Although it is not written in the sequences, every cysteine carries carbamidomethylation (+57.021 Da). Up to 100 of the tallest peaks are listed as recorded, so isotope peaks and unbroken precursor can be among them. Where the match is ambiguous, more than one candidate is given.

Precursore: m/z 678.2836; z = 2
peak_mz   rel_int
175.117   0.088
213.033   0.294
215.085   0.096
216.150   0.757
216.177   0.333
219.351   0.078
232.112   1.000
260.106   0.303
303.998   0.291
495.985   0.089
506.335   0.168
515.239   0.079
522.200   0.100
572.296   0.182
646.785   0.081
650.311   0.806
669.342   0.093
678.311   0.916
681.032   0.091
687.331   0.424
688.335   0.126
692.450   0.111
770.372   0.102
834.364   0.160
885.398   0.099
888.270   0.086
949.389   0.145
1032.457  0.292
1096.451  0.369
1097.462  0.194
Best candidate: CVFDM[Oxidation]PAENEK
Estimated probability: 0.90
Modified residues: oxidation on M5
Chemical formula: C56H86N14O21S2
Calculated monoisotopic mass: 1354.5533 Da
Mass error: -0.5 ppm
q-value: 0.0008
Protein match: VAMP (vesicle-associated membrane protein)-associated protein B and C (vapb, Q6P2B0)
Organism: Danio rerio
Precursor neutral mass: 1354.553 Da
Order taken from the database: C1-V2, P6-K11
Marked peaks:
m/z 687.331: y6
m/z 834.364: y7
m/z 949.389: y8
m/z 1096.451: y9
m/z 260.106: b2
m/z 522.200: b4
m/z 885.398: y8-CH4SO
m/z 1032.457: y9-CH4SO
m/z 232.112: a2
m/z 688.335: y6 isotope
m/z 1097.462: y9 isotope

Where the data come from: Origin (species): Danio rerio. Recorded for this sample: material: photoreceptor outer segments (retina); genotype: bbs1 knockout; time: adult, 5 months; extract: sucrose gradient enriched outer segments. The enzyme used for digestion was trypsin. How were the spectra acquired? On Q Exactive HF, using HCD.